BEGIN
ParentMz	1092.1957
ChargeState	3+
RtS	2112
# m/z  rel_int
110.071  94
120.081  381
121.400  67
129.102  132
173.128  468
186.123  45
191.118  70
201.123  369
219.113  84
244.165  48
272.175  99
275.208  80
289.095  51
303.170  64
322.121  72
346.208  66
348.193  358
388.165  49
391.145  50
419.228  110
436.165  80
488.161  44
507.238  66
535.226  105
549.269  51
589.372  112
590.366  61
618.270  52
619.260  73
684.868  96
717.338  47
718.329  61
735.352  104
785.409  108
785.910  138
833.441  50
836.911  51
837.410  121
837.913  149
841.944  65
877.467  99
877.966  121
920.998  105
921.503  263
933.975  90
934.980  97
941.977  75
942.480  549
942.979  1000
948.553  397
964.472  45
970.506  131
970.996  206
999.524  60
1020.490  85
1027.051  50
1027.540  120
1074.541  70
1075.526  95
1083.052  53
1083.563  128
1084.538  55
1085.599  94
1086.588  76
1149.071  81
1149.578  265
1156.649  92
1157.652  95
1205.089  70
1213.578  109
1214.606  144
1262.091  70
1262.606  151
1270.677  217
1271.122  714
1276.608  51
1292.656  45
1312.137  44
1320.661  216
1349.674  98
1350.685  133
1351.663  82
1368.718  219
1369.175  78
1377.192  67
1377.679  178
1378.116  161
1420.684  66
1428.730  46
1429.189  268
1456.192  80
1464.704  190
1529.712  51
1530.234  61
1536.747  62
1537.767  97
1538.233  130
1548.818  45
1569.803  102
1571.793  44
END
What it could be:
* SIFACNVNEDELADAISNPDAHPYVSQVKK, 0.99
Theoretical neutral mass: 3273.5612 Da; Explained intensity: 41%; Bond coverage: 19 of 29; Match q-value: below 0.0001; Protein match: Ribosome-binding ATPase YchF (ychF, B2UNH1); Location: 204-233; Taxon: Akkermansia muciniphila; Order not shown by the fragments: S1-I2, N6-V7, D10-E11, S17-N18, P19-D20, P23-V25, S26-V28
Assigned peaks: immonium H at 110.071, immonium F at 120.081, y1-H2O+ at 129.102, a2+ at 173.128, b2+ at 201.123, y2+ at 275.208, ACN internal at 289.095, FAC internal at 322.121, b3+ at 348.193, ACNV internal at 388.165, b4+ at 419.228, FACN internal at 436.165, NEDE internal at 488.161, y5+ at 589.372, b6-H2O+ at 618.270, b6-NH3+ at 619.260, y12++ at 684.868, b7-H2O+ at 717.338, b7-NH3+ at 718.329, b7+ at 735.352, y14++ at 785.409, y14++ M+1 at 785.910, y15-NH3++ at 833.441, y15++ at 841.944, y16++ at 877.467, y16++ M+1 at 877.966, y17++ at 934.980, y8+ at 948.553, y18++ at 970.506, y19++ at 1027.051, y20-NH3++ at 1083.052, y9+ at 1085.599, y21++ at 1149.071, y10+ at 1156.649, y10+ M+1 at 1157.652, y22-NH3++ at 1205.089, y22++ at 1213.578, y23-NH3++ at 1262.091, y12+ at 1368.718, y25++ at 1377.192, b26-H2O++ at 1378.116, y14+ at 1569.803

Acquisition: Taxonomy: Akkermansia muciniphila ATCC BAA-835. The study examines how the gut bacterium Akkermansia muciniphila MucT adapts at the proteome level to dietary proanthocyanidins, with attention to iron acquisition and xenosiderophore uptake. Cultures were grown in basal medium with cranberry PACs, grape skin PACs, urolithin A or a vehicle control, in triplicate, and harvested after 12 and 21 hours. Sample details: strain: MucT (ATCC BAA-835); material: cells; medium: basal medium; treatment: vehicle control; time: 12 h. Proteolytic enzyme: trypsin. Spectra were recorded on Orbitrap Exploris 480 using HCD fragmentation.